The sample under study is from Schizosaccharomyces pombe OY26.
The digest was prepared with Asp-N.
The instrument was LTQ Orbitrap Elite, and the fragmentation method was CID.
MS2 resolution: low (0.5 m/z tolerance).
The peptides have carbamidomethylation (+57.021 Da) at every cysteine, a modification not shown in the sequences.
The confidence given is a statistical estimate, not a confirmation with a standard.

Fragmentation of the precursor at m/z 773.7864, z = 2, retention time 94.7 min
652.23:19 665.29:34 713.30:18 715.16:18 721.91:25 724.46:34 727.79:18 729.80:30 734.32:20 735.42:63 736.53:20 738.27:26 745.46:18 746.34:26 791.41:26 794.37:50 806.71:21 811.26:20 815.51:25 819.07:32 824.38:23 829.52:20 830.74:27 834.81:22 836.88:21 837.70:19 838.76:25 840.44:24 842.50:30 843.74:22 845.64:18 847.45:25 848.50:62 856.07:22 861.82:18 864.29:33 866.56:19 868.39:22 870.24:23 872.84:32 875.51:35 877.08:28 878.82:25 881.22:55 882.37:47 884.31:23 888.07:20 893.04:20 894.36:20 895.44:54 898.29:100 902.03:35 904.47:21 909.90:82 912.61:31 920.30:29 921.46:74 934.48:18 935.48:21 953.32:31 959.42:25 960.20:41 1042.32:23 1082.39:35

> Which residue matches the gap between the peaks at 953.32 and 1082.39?
The gap amounts to 129.07; the matching residue is glutamate (E) at residue mass 129.04.

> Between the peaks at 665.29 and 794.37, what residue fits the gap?
The gap amounts to 129.08; the matching residue is glutamate (E) at residue mass 129.04.

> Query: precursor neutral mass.
It comes to 1545.558 Da, via (m/z − 1.00728) × 2.

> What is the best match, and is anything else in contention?
DEMEFTEAESNMN 99%

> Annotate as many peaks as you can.
mz,ion
895.44,y8
794.37,y7
1082.39,b9
665.29,y6
953.32,b8
652.23,b5

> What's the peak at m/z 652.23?
The ion b5 gives the peak at m/z 652.23; it corresponds to the first 5 residues (DEMEF), charge 1+.